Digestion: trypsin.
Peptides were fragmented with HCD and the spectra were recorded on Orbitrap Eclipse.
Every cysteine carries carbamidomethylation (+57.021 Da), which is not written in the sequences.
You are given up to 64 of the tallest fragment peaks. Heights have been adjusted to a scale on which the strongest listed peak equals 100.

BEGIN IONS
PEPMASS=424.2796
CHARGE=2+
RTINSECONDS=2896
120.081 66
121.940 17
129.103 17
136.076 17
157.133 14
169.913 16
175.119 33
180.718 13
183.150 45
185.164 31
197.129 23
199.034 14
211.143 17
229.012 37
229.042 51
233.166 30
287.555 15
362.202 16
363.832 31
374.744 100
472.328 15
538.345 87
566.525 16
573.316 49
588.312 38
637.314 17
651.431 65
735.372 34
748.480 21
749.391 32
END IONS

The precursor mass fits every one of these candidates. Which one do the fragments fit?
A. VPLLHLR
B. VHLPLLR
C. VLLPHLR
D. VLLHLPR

Option A: VPLLHLR. Matching the b and y ions to the spectrum gives 6 for A, 3 for B, 3 for C and 3 for D.

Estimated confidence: 95%
Ions assigned: y1 (175.12), y4 (538.35), y5 (651.43), y6 (748.48), y6 2+ (374.74), b2 (197.13)